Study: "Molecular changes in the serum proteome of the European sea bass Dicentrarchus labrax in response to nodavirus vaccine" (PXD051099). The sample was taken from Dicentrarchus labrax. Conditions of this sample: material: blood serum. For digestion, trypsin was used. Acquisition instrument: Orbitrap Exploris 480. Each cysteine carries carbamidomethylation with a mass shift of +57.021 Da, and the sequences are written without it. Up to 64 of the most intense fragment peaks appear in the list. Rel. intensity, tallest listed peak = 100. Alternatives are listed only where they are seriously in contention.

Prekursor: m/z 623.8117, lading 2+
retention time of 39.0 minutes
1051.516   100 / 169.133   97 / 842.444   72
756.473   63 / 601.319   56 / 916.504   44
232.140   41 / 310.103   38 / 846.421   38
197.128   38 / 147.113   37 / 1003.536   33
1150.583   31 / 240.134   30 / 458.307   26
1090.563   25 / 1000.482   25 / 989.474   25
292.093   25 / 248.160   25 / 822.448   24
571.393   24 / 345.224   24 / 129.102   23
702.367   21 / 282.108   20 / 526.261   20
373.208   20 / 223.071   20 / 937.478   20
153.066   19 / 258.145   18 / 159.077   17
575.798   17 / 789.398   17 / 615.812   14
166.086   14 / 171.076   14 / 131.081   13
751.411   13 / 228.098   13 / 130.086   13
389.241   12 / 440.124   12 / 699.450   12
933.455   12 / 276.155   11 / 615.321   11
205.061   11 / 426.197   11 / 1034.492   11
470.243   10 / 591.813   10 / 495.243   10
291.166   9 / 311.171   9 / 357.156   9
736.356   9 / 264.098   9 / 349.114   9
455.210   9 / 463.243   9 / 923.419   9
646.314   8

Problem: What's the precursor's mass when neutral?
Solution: From (m/z − 1.00728) × 2 we get 1245.609 Da.

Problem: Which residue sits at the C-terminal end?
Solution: K, that is, lysine.

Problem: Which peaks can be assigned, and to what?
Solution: 129.102 y1-H2O | 130.086 y1-NH3 | 131.081 a2 | 147.113 y1 | 159.077 b2 | 240.134 b3-H2O | 258.145 b3 | 276.155 y2 | 373.208 y3 | 463.243 y8-CH4SO++ | 495.243 y8++ | 591.813 precursor-CH4SO++ | 842.444 y7 | 989.474 y8

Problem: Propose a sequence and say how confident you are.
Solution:
1. ASVM[Oxidation]PVCLPEK: 0.99

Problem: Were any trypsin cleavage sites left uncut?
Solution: There are none.

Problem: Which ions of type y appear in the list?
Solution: y1, y2, y3, y7 and y8.

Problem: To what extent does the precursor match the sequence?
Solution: Calc. m/z 623.8121, error -0.7 ppm.

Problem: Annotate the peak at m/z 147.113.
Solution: At m/z 147.113 the ion is y1, which denotes the last residue (K), charge 1+.